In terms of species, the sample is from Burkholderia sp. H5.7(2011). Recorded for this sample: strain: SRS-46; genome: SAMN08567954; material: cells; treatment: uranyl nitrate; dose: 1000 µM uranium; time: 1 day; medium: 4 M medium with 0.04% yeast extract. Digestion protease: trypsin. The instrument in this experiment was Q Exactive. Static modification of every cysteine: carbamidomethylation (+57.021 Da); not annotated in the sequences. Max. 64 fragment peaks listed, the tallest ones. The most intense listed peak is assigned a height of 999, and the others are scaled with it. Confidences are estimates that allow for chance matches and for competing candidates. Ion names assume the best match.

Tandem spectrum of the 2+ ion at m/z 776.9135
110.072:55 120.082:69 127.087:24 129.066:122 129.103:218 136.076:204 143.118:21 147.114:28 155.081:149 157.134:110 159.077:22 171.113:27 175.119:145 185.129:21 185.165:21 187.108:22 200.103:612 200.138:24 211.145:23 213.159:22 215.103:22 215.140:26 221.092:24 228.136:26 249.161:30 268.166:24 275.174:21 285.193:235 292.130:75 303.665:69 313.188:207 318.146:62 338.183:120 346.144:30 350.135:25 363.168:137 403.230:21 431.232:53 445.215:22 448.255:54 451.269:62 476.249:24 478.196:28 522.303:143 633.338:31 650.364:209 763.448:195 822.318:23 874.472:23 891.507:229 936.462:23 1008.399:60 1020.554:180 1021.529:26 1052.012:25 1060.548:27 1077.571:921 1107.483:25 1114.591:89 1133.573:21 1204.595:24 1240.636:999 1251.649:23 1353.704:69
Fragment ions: {"y1": 175.119, "y2": 338.183, "y3": 451.269, "y4": 522.303, "y5": 650.364, "y6": 763.448, "y7": 891.507, "y8": 1020.554, "y9": 1077.571, "y10": 1240.636, "b2": 129.066, "b3": 200.103, "b4": 313.188, "b5": 476.249, "y5-NH3": 633.338, "y7-NH3": 874.472, "y9-NH3": 1060.548, "a4": 285.193, "a5": 448.255, "internal AI-CO": 157.134, "internal AI": 185.129, "internal YG": 221.092, "internal YGE": 350.135, "internal YGEQ": 478.196, "Imm-Y": 136.076}
Interpretation: GAAIYGEQIQALYR (confidence 0.99)
PTMs: none | Elemental formula: C70H109N19O21 | Error: +5.1 ppm | Share of listed intensity explained: 74% | Backbone bonds with an ion: 12 of 13 | Order taken from the database: G1-A2